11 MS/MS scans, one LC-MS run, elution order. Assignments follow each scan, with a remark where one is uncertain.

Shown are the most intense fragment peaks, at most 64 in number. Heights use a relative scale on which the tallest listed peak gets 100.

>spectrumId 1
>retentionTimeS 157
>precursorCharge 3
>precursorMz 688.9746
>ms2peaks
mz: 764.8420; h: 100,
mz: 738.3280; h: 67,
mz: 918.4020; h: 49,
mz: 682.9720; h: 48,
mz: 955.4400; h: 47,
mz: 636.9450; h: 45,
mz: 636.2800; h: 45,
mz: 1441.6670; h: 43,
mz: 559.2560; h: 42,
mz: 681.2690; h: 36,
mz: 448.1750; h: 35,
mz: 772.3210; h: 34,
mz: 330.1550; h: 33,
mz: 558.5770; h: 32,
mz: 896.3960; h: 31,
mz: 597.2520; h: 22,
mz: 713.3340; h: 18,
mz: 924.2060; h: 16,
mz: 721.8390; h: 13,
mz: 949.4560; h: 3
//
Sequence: SAAGSYSGSRTGASSNTSSSSR
How sure: 0.60
Also possible: something unlisted (0.40)
Assigned peaks:
y7 738.33
y15 1441.67
y16^2 764.84
y19^2 918.40
prec-18^3 682.97

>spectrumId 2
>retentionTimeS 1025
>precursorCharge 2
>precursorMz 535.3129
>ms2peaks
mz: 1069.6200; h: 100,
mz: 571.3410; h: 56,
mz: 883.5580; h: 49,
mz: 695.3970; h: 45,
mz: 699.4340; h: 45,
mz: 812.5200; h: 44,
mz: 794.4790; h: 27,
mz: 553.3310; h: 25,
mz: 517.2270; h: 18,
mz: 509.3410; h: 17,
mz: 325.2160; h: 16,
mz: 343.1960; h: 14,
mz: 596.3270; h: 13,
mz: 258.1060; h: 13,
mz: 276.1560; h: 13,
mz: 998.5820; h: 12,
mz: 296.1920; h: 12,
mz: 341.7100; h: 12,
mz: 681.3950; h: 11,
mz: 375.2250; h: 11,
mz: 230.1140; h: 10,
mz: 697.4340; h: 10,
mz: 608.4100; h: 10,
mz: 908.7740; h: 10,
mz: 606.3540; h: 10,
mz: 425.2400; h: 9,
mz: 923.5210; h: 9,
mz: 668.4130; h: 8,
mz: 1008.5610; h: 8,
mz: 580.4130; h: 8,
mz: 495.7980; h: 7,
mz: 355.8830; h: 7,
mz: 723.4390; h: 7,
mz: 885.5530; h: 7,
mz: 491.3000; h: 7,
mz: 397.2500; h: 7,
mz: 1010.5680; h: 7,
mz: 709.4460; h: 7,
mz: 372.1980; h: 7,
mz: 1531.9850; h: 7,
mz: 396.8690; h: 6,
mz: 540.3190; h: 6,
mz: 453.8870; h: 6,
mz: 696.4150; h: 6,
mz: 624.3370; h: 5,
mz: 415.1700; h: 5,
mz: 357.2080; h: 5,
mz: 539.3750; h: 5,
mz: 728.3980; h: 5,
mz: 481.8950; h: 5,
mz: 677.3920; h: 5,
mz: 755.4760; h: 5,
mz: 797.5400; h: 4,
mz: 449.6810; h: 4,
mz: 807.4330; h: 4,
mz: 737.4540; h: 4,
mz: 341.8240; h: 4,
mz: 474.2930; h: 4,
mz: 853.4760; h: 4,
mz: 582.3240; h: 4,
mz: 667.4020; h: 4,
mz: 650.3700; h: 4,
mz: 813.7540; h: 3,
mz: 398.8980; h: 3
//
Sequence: ADALKPVVEK
How sure: 0.99
Also possible: none
Bond coverage: 9 of 9
Assigned peaks:
y2 276.16
y3 375.23
y4 474.29
y5 571.34
y6 699.43
y7 812.52
y8 883.56
y9 998.58
b3 258.11
b7 695.40
b8 794.48
b9 923.52
y3-18 357.21
y5-18 553.33
y6-17^2 341.71
b7-18 677.39
a3 230.11
prec 1069.62
int(PVVE) 425.24

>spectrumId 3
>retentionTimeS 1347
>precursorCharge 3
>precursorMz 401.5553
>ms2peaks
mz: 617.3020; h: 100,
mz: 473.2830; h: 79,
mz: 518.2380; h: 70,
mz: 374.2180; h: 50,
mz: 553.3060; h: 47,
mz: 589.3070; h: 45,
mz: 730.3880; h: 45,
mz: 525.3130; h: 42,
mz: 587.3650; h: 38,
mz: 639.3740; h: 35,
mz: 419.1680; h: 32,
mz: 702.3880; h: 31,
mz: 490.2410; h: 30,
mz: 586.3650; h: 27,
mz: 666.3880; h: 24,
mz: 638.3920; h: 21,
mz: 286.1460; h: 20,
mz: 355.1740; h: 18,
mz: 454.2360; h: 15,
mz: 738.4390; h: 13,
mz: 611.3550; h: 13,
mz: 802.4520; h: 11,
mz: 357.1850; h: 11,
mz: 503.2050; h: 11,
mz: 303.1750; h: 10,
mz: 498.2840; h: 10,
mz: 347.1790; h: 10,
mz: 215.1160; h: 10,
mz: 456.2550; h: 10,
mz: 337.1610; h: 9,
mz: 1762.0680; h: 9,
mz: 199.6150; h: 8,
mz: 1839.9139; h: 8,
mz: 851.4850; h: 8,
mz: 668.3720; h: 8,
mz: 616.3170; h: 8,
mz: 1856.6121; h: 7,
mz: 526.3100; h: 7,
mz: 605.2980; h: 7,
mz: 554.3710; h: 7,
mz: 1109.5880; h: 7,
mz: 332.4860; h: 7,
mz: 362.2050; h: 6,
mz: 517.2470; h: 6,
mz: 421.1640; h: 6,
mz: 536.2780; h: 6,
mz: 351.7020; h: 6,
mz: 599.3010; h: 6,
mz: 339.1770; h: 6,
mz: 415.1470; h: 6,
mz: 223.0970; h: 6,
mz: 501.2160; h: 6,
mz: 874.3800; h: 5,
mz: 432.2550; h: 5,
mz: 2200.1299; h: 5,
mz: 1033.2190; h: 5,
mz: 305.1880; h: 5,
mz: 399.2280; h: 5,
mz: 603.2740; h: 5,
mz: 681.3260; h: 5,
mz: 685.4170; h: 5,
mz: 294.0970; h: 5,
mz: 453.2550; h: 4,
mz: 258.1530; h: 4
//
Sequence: M(ox)RDVVIVAAGR
How sure: 0.99
Also possible: none
Bond coverage: 6 of 10
Assigned peaks:
y3 303.18
y4 374.22
y5 473.28
y6 586.37
b3 419.17
b4 518.24
b5 617.30
b6 730.39
y2-17 215.12
y3-17 286.15
y4-17 357.19
y5-17 456.26
b3-64 355.17
b4-64 454.24
b4-17 501.22
b5-64 553.31
b5-18 599.30
b6-64 666.39
a4 490.24
a5 589.31

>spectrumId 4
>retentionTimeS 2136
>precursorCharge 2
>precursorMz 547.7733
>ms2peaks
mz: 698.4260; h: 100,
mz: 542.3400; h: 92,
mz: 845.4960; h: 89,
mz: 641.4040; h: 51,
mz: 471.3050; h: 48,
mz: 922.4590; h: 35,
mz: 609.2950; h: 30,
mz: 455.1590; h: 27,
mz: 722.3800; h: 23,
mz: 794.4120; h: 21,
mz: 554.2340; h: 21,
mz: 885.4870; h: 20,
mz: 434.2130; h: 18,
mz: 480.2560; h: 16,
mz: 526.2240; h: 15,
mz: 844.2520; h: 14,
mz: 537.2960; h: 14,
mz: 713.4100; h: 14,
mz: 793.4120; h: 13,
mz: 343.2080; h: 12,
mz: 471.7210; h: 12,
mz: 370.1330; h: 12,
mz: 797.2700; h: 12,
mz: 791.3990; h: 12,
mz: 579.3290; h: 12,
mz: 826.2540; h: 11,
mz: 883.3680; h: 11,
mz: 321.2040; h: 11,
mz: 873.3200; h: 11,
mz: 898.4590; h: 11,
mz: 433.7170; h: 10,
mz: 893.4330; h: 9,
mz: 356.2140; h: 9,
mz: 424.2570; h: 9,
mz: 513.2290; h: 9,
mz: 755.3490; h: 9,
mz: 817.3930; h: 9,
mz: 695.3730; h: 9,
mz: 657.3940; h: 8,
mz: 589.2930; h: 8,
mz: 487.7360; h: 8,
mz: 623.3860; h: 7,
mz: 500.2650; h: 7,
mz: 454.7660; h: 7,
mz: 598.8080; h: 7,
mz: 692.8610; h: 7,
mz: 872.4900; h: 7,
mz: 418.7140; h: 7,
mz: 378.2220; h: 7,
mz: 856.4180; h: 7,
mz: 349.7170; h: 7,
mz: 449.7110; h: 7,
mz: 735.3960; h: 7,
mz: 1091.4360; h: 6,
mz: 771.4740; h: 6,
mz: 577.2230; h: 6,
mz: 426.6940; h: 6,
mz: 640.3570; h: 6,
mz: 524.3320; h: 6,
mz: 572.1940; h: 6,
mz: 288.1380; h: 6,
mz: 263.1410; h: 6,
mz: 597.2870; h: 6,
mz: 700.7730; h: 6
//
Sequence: TAEAISAFER
How sure: 0.90
Also possible: none
Bond coverage: 5 of 9
Assigned peaks:
y5 609.30
y6 722.38
y7 793.41
y8 922.46
b8 791.40

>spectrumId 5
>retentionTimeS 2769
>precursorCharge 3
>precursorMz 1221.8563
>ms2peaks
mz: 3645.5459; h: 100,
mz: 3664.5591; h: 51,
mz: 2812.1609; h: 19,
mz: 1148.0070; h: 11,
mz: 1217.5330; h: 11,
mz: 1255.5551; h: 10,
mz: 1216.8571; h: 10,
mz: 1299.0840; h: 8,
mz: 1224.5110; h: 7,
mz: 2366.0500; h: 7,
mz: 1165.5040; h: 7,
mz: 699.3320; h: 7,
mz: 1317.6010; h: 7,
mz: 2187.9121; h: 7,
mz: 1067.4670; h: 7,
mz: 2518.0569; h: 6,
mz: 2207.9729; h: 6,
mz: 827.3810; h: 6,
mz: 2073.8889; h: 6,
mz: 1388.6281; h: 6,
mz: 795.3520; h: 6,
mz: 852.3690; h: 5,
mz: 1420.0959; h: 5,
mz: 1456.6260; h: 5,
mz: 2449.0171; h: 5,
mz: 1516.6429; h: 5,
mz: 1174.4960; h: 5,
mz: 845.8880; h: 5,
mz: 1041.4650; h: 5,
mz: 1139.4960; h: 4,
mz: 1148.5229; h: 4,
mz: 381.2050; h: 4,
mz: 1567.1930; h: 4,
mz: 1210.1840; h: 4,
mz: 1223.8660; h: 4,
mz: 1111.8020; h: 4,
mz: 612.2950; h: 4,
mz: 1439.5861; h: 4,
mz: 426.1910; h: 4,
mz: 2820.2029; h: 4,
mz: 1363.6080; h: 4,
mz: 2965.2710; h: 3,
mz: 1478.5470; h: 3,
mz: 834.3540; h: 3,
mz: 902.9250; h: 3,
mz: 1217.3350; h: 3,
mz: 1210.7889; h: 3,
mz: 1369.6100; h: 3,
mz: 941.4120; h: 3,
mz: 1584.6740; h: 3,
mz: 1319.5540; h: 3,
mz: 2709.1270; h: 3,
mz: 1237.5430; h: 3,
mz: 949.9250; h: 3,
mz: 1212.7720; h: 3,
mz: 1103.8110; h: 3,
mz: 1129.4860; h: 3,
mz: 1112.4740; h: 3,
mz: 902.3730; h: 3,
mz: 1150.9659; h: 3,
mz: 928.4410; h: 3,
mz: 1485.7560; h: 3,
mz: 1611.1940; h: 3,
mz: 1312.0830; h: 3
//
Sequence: DISQSTGYSQSSGASGAYNNVNSATSSNTGASSGSFSK
How sure: 0.90
Also possible: none
Bond coverage: 16 of 37
Assigned peaks:
y6 612.30
y7 699.33
y9 827.38
y10 928.44
y14 1317.60
y15 1388.63
y17^2 795.35
y23 2207.97
y24^2 1148.01
y25 2366.05
y27^2 1255.56
y28^2 1299.08
y32^2 1516.64
y33^2 1567.19
b8 852.37
b10 1067.47
b14 1369.61
b15 1456.63
b17 1584.67
b31 2965.27
y12-17 1112.47
y20-18^2 949.93
y24-17^2 1139.50
b4-18 426.19
b8-18 834.35
b12-17 1224.51
b15-17 1439.59
b26-17 2518.06
b29-17 2820.20

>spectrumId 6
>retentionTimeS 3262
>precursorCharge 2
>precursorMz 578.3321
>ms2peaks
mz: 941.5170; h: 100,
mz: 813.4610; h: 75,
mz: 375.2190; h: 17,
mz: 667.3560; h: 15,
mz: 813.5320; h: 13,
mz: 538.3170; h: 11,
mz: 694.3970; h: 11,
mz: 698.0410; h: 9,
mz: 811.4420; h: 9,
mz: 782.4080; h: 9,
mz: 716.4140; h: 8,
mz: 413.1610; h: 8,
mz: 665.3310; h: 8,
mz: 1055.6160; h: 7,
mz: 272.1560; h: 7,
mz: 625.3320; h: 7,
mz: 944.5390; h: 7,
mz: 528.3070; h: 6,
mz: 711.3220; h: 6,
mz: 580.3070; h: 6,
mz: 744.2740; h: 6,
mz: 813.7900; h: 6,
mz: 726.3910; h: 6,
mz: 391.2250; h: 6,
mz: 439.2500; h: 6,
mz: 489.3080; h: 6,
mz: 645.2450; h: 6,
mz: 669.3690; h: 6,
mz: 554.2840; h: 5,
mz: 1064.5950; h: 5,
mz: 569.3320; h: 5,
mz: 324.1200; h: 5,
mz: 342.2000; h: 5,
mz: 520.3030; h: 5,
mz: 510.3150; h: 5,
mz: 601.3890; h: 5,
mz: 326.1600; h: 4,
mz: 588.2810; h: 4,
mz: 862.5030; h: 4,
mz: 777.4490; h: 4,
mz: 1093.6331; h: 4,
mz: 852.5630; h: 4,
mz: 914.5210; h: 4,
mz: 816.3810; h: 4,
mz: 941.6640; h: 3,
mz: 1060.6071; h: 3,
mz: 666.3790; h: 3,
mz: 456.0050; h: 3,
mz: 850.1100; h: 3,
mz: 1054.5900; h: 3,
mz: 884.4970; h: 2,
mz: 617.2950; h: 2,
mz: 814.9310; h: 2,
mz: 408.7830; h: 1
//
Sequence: TLGAPDILVEK
How sure: 0.99
Also possible: none
Bond coverage: 6 of 10
Assigned peaks:
y3 375.22
y5 601.39
y6 716.41
y7 813.46
y8 884.50
y9 941.52
b3 272.16
int(DIL) 342.20
int(PDIL) 439.25
int(PDILV) 538.32
int(PDILVE) 667.36

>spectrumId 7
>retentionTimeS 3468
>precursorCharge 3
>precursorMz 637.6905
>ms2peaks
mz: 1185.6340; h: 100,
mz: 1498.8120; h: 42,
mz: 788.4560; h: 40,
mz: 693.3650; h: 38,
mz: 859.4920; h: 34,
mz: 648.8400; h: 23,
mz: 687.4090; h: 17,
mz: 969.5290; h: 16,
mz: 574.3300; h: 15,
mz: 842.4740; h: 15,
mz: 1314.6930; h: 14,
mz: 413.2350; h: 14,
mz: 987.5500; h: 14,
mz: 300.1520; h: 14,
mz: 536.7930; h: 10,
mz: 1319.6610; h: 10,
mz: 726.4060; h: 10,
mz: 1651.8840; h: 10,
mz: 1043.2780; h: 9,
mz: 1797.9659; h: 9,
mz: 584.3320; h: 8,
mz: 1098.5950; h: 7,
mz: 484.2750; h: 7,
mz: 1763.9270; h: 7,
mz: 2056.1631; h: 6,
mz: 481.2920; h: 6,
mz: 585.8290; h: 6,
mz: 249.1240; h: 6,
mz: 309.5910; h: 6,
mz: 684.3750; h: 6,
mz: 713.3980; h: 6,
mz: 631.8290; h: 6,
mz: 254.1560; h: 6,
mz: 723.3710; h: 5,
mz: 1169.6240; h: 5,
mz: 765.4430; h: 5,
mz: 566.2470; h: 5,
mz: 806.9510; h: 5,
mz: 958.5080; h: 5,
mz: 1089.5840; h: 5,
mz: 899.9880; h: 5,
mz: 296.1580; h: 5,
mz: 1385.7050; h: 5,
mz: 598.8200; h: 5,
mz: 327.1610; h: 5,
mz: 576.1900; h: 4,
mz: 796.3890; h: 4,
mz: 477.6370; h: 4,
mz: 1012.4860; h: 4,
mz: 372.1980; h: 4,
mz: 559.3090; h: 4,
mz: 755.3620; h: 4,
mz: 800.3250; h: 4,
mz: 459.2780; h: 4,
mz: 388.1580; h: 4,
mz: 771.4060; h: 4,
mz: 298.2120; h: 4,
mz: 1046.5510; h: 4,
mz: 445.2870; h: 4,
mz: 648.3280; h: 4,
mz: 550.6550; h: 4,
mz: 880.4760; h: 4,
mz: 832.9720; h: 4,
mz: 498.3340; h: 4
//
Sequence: IDALLAEPTQATLEAARK
How sure: 0.99
Also possible: none
Bond coverage: 12 of 17
Assigned peaks:
y4 445.29
y5 574.33
y6 687.41
y7 788.46
y8 859.49
y9 987.55
y11 1185.63
y12 1314.69
y13 1385.71
y13^2 693.37
y14 1498.81
y17 1797.97
b3 300.15
b4 413.24
b7 726.41
y8-17 842.47
y9-18 969.53
y11-18^2 584.33
y12-18^2 648.84
y16-18^2 832.97
int(ALL) 298.21
int(PTQ) 327.16

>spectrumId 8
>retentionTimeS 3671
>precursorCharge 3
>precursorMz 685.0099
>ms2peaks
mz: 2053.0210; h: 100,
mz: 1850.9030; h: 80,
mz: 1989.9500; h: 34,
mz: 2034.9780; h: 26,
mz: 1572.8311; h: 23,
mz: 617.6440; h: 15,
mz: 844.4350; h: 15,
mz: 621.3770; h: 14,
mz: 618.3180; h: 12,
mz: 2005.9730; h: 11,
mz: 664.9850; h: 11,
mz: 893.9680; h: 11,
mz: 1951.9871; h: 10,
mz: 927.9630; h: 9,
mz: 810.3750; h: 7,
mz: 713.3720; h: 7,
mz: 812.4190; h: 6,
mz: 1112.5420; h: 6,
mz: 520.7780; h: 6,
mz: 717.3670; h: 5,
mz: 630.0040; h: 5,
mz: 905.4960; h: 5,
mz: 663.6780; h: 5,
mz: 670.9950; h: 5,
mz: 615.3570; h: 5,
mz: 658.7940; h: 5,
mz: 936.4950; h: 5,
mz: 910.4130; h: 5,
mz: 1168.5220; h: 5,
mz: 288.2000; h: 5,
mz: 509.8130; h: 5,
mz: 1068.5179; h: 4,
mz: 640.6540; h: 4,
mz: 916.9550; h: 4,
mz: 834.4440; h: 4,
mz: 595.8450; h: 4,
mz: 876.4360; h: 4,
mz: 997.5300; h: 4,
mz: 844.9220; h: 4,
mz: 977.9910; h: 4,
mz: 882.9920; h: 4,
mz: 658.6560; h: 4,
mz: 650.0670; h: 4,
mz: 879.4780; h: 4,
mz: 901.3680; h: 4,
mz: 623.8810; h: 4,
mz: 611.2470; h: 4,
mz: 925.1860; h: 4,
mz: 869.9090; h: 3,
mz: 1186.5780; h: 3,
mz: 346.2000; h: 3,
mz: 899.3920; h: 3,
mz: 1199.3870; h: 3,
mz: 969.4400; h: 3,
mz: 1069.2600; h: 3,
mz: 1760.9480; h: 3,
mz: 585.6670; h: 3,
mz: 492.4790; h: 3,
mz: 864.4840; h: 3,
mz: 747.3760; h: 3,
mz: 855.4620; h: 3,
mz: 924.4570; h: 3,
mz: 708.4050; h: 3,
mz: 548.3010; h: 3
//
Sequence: TTYDFDRLVSM(ox)SPHVLR
How sure: 0.99
Also possible: none
Bond coverage: 10 of 16
Assigned peaks:
y2 288.20
y5 621.38
y6 708.41
y7 855.46
y12^2 713.37
y13 1572.83
y14^2 844.44
y15 1850.90
y15^3 617.64
y16 1951.99
b7 899.39
y6-17^2 346.20
y8-18 924.46
y15-18^2 916.96
prec-64^3 663.68

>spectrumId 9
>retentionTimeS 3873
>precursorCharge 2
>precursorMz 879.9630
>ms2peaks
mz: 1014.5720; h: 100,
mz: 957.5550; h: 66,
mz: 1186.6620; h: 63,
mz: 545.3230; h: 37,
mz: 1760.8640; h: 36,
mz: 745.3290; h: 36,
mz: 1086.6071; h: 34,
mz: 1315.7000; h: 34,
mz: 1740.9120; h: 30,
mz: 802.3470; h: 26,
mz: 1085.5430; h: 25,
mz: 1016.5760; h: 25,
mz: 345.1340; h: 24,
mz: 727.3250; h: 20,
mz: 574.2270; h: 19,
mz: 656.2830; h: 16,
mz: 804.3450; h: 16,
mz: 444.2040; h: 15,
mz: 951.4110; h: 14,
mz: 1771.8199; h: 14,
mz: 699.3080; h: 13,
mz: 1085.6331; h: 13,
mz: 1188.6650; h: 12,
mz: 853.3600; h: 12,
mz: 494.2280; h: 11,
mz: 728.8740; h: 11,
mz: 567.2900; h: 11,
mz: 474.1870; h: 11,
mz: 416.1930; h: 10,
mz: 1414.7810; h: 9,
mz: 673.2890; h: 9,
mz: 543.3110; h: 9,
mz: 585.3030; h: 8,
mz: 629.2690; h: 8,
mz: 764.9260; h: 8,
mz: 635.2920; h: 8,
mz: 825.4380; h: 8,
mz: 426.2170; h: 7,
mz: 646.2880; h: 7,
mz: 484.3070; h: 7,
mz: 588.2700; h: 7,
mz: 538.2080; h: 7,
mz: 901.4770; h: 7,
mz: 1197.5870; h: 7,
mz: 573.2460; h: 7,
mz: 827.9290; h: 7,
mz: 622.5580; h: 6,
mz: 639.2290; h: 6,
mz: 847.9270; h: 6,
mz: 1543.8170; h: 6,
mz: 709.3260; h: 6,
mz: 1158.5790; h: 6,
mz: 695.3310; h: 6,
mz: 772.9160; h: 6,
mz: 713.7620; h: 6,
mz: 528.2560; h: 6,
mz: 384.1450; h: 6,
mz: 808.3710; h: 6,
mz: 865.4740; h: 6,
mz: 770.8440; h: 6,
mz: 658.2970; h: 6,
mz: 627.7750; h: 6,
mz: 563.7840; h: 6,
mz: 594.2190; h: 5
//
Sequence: SQEVETAGPTTIGDLIK
How sure: 0.99
Also possible: none
Bond coverage: 8 of 16
Assigned peaks:
y5 545.32
y9 957.56
y10 1014.57
y11 1085.63
y11^2 543.31
y12 1186.66
y13 1315.70
y14 1414.78
y15 1543.82
b3 345.13
b4 444.20
b5 573.25
b7 745.33
b8 802.35
y16-17^2 827.93
b6-18 656.28
b7-18 727.33

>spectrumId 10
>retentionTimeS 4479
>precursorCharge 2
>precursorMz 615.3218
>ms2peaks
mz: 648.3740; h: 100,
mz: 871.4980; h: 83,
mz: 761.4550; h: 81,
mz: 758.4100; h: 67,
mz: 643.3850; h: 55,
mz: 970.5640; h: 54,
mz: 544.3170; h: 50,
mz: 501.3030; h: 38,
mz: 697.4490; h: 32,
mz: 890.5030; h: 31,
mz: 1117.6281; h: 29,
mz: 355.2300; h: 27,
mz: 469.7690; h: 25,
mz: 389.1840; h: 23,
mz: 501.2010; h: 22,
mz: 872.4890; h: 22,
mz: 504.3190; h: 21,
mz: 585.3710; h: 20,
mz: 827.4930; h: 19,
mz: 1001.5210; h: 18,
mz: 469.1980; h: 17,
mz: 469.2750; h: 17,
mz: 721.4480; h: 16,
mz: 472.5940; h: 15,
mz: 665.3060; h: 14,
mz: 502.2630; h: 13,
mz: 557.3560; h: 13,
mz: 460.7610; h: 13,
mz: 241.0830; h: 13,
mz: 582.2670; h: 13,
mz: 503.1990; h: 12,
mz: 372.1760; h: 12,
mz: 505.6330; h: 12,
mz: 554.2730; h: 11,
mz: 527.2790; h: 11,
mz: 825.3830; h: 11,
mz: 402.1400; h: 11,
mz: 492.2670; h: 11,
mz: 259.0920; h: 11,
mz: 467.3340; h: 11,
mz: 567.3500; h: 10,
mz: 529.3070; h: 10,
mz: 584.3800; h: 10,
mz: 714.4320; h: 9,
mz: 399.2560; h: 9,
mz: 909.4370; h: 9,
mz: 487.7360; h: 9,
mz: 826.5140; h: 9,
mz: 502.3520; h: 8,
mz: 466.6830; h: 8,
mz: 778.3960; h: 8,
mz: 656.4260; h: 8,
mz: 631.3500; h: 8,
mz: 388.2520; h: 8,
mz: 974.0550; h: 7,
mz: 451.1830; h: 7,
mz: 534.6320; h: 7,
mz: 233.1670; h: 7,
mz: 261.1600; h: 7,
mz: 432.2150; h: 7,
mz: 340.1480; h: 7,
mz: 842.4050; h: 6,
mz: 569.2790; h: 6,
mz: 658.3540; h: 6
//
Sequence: (pyro)-QVEELM(ox)LQLK
How sure: 0.90
Also possible: none
Bond coverage: 4 of 9
Assigned peaks:
y3 388.25
y5 648.37
y6 761.46
y7 890.50
b3 340.15
b4 469.20
b5 582.27
b7 842.41
y5-17 631.35
y7-18 872.49
y8-18 1001.52
b4-18 451.18
b7-64 778.40
b7-17 825.38
int(LQL) 355.23
int(EEL) 372.18
int(M(ox)LQ) 389.18

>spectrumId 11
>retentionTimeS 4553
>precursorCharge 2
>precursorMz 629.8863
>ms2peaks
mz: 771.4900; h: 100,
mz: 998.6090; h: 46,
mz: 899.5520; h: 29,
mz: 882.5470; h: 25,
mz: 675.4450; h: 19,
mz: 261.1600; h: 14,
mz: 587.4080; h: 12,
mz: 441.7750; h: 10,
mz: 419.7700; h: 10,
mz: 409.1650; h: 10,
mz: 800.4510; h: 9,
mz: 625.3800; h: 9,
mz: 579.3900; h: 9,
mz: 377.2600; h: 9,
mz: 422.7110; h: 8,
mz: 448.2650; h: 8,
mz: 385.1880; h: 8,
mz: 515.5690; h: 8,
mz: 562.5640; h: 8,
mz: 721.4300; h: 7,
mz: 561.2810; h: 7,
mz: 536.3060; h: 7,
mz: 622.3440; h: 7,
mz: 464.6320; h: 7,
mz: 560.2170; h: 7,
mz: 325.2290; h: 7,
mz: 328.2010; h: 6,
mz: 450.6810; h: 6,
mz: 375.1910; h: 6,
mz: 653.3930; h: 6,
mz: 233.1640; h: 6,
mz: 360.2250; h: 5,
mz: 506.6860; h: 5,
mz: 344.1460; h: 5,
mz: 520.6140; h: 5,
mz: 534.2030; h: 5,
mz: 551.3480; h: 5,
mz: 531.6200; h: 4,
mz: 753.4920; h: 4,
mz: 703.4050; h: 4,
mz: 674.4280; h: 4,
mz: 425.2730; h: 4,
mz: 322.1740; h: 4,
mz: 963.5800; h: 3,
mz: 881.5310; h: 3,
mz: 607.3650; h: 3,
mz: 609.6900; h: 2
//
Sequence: LFVQPLITSLK
How sure: 0.90
Also possible: none
Bond coverage: 5 of 10
Assigned peaks:
y4 448.27
y6 674.43
y7 771.49
y8 899.55
y9 998.61
b2 261.16
b3 360.23
y7-18 753.49
y8-18 881.53
y8-17^2 441.78
a2 233.16
int(PLIT) 425.27

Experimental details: Enzymatic digestion was performed using trypsin. Run on timsTOF Pro.